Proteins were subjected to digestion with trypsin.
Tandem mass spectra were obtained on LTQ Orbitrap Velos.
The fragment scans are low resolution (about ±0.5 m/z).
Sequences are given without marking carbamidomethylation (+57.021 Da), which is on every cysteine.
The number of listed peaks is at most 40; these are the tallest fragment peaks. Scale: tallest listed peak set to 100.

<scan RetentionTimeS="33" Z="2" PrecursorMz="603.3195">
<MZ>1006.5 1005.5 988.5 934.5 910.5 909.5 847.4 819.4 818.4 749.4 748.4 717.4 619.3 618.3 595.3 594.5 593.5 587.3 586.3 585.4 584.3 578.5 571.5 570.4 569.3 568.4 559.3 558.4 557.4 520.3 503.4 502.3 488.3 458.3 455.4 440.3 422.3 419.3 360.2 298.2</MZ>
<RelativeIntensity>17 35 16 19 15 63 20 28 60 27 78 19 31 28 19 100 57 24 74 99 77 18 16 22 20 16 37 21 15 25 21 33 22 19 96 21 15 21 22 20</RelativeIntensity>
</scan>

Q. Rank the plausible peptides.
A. VTASVEVTNTGK
ID confidence: 99%

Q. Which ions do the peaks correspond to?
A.
y4: 419.3
y5 +T: 520.3
y6 +V: 619.3
y7 +E: 748.4
y8 +V: 847.4
y9 +S: 934.5
y10 +A: 1005.5
b5: 458.3
b6 +E: 587.3
y5-H2O: 502.3
y10-NH3: 988.5
b5-H2O: 440.3
b6-H2O: 569.3
parent-H2O 2+: 594.5
y7 M+1: 749.4
y10 M+1: 1006.5

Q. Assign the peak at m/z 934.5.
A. The peak at m/z 934.5 is y9: the last 9 residues (SVEVTNTGK), charge 1+.

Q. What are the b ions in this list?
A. b5 and b6.

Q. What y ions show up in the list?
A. y4, y5, y6, y7, y8, y9 and y10.